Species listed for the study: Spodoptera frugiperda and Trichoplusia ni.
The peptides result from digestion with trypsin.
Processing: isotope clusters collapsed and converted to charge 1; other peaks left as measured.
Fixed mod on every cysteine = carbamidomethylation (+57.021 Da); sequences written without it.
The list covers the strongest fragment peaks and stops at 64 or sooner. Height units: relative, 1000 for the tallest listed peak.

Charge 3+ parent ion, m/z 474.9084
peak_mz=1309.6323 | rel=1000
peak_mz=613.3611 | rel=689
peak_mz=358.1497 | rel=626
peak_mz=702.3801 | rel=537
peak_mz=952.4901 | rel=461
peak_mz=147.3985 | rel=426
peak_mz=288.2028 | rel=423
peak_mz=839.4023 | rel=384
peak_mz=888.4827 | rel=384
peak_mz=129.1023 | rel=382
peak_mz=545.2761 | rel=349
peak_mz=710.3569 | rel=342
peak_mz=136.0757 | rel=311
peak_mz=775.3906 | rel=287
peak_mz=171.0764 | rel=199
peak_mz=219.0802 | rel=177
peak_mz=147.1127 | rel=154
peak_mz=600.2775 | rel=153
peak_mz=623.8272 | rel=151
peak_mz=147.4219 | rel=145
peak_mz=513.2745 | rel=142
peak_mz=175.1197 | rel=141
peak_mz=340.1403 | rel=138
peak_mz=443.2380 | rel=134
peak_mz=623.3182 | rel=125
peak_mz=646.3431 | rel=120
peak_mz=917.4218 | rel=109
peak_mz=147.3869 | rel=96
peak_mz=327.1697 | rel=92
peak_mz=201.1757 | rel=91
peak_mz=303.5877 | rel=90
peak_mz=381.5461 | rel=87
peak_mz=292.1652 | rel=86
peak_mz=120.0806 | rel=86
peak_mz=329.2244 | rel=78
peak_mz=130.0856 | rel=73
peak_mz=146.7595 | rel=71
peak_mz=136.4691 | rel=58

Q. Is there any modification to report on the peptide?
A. Yes, the peptide carries oxidation on M10.

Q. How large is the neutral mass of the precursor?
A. Using (m/z − 1.00728) × 3, the mass is 1421.703 Da.

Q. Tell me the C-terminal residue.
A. The residue is lysine (K).

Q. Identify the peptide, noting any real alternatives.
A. IGYHLEGPYM(+15.99)VK - 99%

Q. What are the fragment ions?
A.
* 147.1127 = y1 +K
* 327.1697 = y5^2
* 710.3569 = y6 +G
* 839.4023 = y7 +E
* 952.4901 = y8 +L
* 545.2761 = y9^2 +H
* 1309.6323 = y11 +GY
* 129.1023 = y1-H2O
* 130.0856 = y1-NH3
* 888.4827 = y8-CH4SO
* 513.2745 = y9-CH4SO^2
* 358.1497 = int. GYH
* 136.0757 = Imm-Y

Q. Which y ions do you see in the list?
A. y1, y5, y6, y7, y8, y9 and y11.